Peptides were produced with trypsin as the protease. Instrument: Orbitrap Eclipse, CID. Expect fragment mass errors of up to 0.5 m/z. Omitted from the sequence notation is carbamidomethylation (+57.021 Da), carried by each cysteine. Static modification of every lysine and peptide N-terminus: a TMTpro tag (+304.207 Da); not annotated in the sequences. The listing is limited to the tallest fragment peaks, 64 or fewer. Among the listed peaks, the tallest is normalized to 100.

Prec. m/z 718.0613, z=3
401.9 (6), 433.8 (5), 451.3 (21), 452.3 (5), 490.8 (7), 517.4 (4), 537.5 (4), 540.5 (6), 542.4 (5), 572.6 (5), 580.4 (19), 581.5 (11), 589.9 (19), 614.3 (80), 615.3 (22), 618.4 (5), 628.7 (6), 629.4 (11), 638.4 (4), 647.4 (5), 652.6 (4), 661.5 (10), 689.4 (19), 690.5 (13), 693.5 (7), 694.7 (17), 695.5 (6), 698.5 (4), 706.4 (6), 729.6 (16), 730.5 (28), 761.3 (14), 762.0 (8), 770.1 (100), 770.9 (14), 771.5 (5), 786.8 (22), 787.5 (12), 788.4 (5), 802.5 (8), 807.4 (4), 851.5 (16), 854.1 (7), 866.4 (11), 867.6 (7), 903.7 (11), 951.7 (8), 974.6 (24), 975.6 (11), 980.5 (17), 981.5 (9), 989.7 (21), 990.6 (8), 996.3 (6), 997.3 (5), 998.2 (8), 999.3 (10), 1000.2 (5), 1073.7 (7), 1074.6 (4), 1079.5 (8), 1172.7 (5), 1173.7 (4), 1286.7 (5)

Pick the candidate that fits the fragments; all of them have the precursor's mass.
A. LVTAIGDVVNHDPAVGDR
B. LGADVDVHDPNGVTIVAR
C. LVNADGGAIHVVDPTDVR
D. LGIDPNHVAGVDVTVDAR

The answer is LVTAIGDVVNHDPAVGDR, option A.

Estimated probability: 99%
Fragment ions:
  770.1 b12²⁺
  614.3 y6
  974.6 b7
  615.3 y6+i
  989.7 b17²⁺
  589.9 y11²⁺
  689.4 b4
  980.5 y9
  903.7 b15²⁺
  975.6 b7+i
  866.4 y8
  981.5 y9+i
  802.5 b5
  1079.5 y10
  1073.7 b8
  490.8 y9²⁺
  854.1 b14²⁺
  433.8 y8²⁺
  1172.7 b9
  647.4 y12²⁺
  618.4 b3
  1286.7 b10
  1074.6 b8+i
  1173.7 b9+i